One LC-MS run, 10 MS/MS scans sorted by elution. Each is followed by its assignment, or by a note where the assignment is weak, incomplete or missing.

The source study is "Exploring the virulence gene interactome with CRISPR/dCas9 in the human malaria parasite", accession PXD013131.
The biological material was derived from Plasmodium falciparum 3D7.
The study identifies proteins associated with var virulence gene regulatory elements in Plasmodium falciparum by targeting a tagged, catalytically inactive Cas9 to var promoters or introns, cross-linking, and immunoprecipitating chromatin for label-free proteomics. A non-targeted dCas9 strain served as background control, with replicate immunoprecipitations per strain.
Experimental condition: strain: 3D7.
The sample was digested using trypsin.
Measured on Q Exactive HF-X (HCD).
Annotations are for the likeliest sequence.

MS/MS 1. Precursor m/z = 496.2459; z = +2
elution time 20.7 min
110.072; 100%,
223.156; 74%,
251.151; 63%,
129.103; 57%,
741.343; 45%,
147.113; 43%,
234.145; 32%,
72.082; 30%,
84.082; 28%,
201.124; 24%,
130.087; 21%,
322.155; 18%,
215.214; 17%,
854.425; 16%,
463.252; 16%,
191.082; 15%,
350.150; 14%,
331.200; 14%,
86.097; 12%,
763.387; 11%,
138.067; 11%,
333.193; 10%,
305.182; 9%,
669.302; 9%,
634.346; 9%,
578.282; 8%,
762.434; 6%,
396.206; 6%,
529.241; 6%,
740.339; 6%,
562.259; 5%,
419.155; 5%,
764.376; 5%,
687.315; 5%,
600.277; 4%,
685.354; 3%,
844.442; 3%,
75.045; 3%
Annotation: imm(K-NH3) at 84.08 | imm(L/I) at 86.10 | imm(H) at 110.07 | y1-H2O at 129.10 | y1-NH3 at 130.09 | y1 at 147.11 | a2 at 223.16 | y2 at 234.15 | b2 at 251.15 | y3 at 305.18 | b3-H2O at 396.21 | y5 at 463.25 | b4 at 529.24 | y6 at 578.28 | b5 at 600.28 | b6-H2O at 669.30 | b6 at 687.32 | b7-H2O at 740.34 | y7 at 741.34 | y8 at 854.43
Candidate sequences:
- HLYDASASK [confident]
Neutral mass: 990.477 Da

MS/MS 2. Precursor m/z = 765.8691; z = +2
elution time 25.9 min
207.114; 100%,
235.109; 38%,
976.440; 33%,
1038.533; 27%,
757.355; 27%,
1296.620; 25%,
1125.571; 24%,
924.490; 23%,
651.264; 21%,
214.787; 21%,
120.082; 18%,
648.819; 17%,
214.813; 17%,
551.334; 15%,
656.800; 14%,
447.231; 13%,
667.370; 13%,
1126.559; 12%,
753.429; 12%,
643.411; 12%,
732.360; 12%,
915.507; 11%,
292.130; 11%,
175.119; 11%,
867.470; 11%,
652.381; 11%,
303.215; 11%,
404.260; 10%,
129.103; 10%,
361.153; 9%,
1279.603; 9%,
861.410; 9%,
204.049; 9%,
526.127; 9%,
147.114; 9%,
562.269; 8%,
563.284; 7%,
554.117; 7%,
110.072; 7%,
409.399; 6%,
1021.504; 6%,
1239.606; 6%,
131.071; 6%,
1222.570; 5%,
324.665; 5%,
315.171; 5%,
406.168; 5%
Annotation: imm(F) at 120.08 | y1-H2O at 129.10 | y1 at 147.11 | a2 at 207.11 | b2 at 235.11 | b3 at 292.13 | y2 at 303.22 | y3 at 404.26 | b4 at 406.17 | y4 at 551.33 | y10++ at 563.28 | y12++ at 648.82 | y5 at 652.38 | y6 at 753.43 | precursor-NH3++ at 757.36 | y7 at 867.47 | y8 at 924.49 | y9-NH3 at 1021.50 | y9 at 1038.53 | y10 at 1125.57 | y11-NH3 at 1222.57 | y11 at 1239.61 | y12-NH3 at 1279.60 | y12 at 1296.62
Candidate sequences:
- SFGNSNGNTTFTRK [confident]
Neutral mass: 1529.724 Da

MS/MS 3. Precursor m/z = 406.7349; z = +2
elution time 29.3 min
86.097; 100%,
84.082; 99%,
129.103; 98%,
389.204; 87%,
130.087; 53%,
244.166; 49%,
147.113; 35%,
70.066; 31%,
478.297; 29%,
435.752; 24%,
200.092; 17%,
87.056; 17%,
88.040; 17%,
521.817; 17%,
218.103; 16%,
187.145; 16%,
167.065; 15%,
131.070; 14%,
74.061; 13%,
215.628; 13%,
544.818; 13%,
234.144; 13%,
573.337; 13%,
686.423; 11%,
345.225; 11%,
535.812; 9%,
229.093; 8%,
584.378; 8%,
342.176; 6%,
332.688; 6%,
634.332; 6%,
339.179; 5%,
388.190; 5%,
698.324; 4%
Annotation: imm(P) at 70.07 | imm(K-NH3) at 84.08 | imm(L/I) at 86.10 | a1 at 87.06 | y1-H2O at 129.10 | y1-NH3 at 130.09 | y1 at 147.11 | b2 at 229.09 | y2 at 244.17 | b3 at 342.18 | y5 at 584.38
Candidate sequences:
- NNINIPK [likely]
Neutral mass: 811.455 Da

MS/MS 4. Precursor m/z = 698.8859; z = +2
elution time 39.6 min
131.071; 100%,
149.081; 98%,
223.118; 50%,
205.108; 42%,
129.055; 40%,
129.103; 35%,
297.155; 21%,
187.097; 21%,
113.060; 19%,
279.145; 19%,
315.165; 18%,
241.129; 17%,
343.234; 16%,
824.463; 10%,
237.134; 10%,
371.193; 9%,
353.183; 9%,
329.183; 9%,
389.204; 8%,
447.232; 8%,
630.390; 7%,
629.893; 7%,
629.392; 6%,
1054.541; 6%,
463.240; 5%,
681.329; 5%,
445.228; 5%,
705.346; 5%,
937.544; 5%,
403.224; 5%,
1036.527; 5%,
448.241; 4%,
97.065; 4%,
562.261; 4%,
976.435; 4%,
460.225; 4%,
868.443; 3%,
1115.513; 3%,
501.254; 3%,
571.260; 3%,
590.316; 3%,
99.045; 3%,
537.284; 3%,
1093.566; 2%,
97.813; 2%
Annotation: y1-H2O at 129.10 | y3 at 343.23 | b4 at 460.23 | y6 at 630.39 | y8 at 824.46 | b8 at 868.44 | y9 at 937.54 | b10-H2O at 1036.53 | b10 at 1054.54
Candidate sequences:
- MSQLLGHTSVPVK [probable]
Neutral mass: 1395.757 Da

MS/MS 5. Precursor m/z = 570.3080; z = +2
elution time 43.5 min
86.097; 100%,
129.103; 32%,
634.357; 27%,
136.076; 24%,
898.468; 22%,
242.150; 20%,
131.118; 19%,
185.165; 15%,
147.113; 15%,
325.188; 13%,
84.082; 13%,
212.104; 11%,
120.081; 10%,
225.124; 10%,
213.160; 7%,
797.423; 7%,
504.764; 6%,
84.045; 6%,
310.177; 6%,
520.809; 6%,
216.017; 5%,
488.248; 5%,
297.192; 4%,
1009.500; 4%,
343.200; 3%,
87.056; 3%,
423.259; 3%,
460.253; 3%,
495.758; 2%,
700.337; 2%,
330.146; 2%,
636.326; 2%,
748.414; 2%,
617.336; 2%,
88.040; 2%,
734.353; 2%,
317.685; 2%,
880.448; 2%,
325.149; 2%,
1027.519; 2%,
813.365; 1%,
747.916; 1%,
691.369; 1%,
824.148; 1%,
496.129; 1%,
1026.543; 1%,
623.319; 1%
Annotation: imm(Q-NH3) at 84.05 | imm(K-NH3) at 84.08 | imm(L/I) at 86.10 | imm(N) at 87.06 | y1-H2O at 129.10 | imm(Y) at 136.08 | y1 at 147.11 | int. PN at 212.10 | b2-NH3 at 225.12 | b2 at 242.15 | y2 at 310.18 | y5++ at 317.69 | b3-H2O at 325.19 | b3 at 343.20 | y3 at 423.26 | b4-H2O at 488.25 | y8-H2O++ at 504.76 | y5-NH3 at 617.34 | y5 at 634.36 | b6-NH3 at 700.34 | y6 at 797.42 | y7 at 898.47 | y8-NH3 at 1009.50
Candidate sequences:
- IQTYPNIYK [confident]
Neutral mass: 1138.601 Da

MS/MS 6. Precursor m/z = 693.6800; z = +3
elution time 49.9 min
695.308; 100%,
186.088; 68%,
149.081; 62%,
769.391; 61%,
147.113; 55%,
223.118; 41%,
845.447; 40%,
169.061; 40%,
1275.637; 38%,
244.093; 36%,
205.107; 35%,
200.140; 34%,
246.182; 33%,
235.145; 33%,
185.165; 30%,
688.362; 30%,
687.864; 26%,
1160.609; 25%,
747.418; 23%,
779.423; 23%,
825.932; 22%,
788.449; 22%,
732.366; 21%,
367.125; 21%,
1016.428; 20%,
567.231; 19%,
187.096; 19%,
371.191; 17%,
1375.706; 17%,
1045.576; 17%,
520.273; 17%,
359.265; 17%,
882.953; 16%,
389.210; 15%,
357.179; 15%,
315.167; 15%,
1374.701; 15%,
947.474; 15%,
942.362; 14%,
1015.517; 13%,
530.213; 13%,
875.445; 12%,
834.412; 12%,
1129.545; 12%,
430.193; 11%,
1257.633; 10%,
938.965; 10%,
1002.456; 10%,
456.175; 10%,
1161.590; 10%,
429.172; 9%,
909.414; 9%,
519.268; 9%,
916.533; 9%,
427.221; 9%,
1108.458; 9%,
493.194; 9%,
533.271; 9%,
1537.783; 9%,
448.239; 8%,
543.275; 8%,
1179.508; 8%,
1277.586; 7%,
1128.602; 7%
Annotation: y1 at 147.11 | b2-NH3 at 169.06 | b2 at 186.09 | y2 at 246.18 | int. TNV at 315.17 | int. ENL at 357.18 | y3 at 359.27 | b4 at 429.17 | int. DTNV at 430.19 | int. YVDD at 493.19 | y12++ at 687.86 | y12++ isotope at 688.36 | y13++ at 769.39 | y7 at 788.45 | y14++ at 825.93 | y15++ at 882.95 | y8 at 916.53 | y16-NH3++ at 938.97 | y16++ at 947.47 | b9-H2O at 1016.43 | y9 at 1045.58 | y10 at 1160.61 | y11-H2O at 1257.63 | y11 at 1275.64 | y12 at 1374.70 | y12 isotope at 1375.71 | y13 at 1537.78
Candidate sequences:
- ANENLYVDDEKDTNVLVK [confident]
Neutral mass: 2078.018 Da

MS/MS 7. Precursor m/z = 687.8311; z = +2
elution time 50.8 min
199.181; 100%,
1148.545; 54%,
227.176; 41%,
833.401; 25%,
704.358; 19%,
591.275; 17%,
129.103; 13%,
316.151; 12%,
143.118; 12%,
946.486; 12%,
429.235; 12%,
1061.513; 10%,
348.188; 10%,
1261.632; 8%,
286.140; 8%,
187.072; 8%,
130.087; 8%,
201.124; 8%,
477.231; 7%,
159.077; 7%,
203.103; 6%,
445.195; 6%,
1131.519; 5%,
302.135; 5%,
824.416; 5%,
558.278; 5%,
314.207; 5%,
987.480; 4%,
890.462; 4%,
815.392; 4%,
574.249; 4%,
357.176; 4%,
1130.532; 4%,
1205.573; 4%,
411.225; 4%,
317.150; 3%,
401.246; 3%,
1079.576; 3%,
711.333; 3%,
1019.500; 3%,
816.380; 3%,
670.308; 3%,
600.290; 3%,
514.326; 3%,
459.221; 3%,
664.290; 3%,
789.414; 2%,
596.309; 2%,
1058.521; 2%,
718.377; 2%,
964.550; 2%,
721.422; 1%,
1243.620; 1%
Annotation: y1-H2O at 129.10 | y1-NH3 at 130.09 | b2 at 203.10 | b3 at 317.15 | y5 at 596.31 | y6 at 711.33 | y7 at 824.42 | y8 at 987.48 | y9 at 1058.52
Candidate sequences:
- TTNAYLDSFTNK [probable]
Neutral mass: 1373.648 Da
Likely co-fragmented peptide: ILSDIELNENSK, charge 2, m/z 687.86; its peaks: b2 at 227.18 | b3 at 314.21 | y3 at 348.19 | b4 at 429.24 | y4 at 477.23 | y5 at 591.28 | y6 at 704.36 | y7 at 833.40 | y8 at 946.49 | y9 at 1061.51 | y10 at 1148.55 | y11 at 1261.63

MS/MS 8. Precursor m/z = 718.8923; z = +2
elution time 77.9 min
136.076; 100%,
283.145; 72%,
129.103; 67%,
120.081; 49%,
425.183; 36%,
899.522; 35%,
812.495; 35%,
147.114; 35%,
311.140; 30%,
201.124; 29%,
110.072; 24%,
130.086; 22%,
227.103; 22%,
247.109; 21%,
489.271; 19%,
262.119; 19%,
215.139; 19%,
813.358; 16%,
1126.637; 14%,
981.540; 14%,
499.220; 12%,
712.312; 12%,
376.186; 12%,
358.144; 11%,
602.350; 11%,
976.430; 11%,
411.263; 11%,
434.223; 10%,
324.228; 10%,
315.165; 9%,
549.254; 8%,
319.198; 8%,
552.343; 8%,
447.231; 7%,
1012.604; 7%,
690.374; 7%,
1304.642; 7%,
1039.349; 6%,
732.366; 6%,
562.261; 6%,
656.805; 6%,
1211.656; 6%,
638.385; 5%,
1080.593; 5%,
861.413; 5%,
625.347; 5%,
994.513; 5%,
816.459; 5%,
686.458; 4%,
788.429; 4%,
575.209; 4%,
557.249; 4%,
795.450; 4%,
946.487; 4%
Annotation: imm(F) at 120.08 | y1-H2O at 129.10 | y1-NH3 at 130.09 | imm(Y) at 136.08 | y1 at 147.11 | int. IS at 201.12 | int. FN at 262.12 | a2 at 283.15 | b2 at 311.14 | int. NIS at 315.17 | int. PLI at 324.23 | y3 at 376.19 | int. ISPL at 411.26 | b3 at 425.18 | y4 at 489.27 | int. PLIID at 552.34 | y5 at 602.35 | y7-NH3 at 795.45 | y7 at 812.50 | y8 at 899.52 | y9 at 1012.60 | y10 at 1126.64
Candidate sequences:
- YFNISPLIIDNK [confident]
Neutral mass: 1435.770 Da

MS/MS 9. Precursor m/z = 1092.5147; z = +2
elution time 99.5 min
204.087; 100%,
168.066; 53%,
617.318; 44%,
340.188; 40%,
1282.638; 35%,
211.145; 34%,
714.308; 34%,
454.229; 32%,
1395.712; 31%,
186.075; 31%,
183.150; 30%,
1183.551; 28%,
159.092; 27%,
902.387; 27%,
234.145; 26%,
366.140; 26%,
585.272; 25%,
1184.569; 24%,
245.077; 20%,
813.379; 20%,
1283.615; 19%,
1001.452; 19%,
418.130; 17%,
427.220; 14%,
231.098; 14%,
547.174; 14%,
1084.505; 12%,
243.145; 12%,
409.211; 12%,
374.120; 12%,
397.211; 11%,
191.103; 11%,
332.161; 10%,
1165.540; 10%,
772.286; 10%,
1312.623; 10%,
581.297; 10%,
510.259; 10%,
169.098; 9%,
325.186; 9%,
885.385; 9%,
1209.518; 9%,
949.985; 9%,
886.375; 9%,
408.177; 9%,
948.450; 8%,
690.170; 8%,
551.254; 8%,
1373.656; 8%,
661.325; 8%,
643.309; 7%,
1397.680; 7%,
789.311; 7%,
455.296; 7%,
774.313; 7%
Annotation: y2 at 234.15 | int. DEE at 374.12 | y3 at 397.21 | b3 at 418.13 | y4 at 454.23 | int. NKLV at 455.30 | b4 at 547.17 | y5 at 585.27 | y6 at 714.31 | b6-NH3 at 772.29 | b6 at 789.31 | y7 at 813.38 | b7 at 902.39 | b8 at 1001.45 | y10-H2O at 1165.54 | y10 at 1183.55 | y11 at 1282.64 | y12 at 1395.71
Candidate sequences:
- [+42.0106]-MDEENKLVEQLVEMGYSK [confident]
Neutral mass: 2183.015 Da

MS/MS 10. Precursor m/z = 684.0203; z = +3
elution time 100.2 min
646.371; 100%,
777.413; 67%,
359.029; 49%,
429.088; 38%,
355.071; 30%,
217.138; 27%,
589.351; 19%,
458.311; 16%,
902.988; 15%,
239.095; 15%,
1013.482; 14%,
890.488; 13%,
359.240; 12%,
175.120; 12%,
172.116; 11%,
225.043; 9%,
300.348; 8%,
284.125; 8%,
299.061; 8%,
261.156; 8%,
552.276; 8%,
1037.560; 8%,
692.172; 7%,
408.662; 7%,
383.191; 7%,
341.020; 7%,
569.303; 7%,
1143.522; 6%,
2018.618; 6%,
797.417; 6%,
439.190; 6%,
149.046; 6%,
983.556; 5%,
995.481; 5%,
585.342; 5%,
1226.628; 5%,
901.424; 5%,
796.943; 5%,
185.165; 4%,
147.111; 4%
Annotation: y1 at 175.12 | y3 at 359.24 | b5-NH3 at 439.19 | y4 at 458.31 | b6-NH3 at 552.28 | b6 at 569.30 | y5 at 589.35 | y6 at 646.37 | y7 at 777.41 | b8 at 797.42 | y8 at 890.49 | b10-H2O at 995.48 | b10 at 1013.48 | y9 at 1037.56 | b11-NH3 at 1143.52
Candidate sequences:
- LNGGNIIDSEFLMGMVIAR [confident]
Neutral mass: 2049.039 Da